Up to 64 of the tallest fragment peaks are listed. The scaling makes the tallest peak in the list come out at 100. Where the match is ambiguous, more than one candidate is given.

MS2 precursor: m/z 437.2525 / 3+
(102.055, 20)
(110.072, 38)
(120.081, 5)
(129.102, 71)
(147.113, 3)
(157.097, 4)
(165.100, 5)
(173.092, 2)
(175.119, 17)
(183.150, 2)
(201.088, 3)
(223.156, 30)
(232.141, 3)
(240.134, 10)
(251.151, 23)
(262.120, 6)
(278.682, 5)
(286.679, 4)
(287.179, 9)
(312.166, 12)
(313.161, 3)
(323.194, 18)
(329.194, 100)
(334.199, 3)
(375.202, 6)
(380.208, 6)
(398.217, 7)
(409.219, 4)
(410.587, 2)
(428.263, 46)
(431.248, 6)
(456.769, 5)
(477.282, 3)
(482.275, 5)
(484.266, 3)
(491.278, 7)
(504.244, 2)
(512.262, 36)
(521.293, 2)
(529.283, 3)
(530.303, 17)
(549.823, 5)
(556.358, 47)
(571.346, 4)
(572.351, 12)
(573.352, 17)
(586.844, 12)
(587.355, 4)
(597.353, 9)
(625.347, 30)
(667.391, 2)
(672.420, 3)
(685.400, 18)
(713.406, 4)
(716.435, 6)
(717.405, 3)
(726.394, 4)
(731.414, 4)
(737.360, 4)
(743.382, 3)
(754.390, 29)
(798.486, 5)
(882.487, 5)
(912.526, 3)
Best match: HIFNLEKVPGR
Assignment confidence: 99%
Mods: none
Formula: C60H96N18O15
Calculated monoisotopic mass: 1308.7303 Da
Precursor mass error: +4.1 ppm
Share of listed intensity explained: 74%
Source protein: Conserved archaeal protein (MMP0083, Q6M135)
Position in protein: 89-99
Taxon: Methanococcus maripaludis
Measured neutral mass: 1308.736 Da
What each peak is: {"y1": 175.12, "y2": 232.14, "y3": 329.19, "y3(2+)": 165.10, "y4": 428.26, "y5": 556.36, "y5(2+)": 278.68, "y6": 685.40, "y7": 798.49, "y8": 912.53, "y8(2+)": 456.77, "y9(2+)": 530.30, "y10(2+)": 586.84, "b2": 251.15, "b3": 398.22, "b4": 512.26, "b5": 625.35, "b6": 754.39, "b7": 882.49, "b8(2+)": 491.28, "y3-NH3": 312.17, "y6-H2O": 667.39, "y6-H2O(2+)": 334.20, "y9-H2O(2+)": 521.29, "b3-H2O": 380.21, "b6-NH3": 737.36, "b8-H2O(2+)": 482.28, "a2": 223.16, "a4": 484.27, "a5": 597.35, "a6": 726.39, "precursor-H2O(3+)": 431.25, "internal-FN": 262.12, "internal-IFN": 375.20, "internal-FNLE": 504.24, "E immonium": 102.06, "H immonium": 110.07, "F immonium": 120.08}

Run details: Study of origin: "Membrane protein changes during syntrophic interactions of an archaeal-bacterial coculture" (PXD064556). The study's record names Nitratidesulfovibrio vulgaris str. Hildenborough and Methanococcus maripaludis S2. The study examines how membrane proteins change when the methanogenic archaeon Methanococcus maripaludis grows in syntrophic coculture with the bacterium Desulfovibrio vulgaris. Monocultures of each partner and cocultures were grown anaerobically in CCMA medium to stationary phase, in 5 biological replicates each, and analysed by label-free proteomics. Conditions of this sample: treatment: monoculture; material: whole cells; medium: CCMA medium, anaerobic, 37 °C; time: stationary phase. The peptides result from digestion with trypsin. Fragmentation was carried out by HCD, with Orbitrap Exploris 480 as the instrument.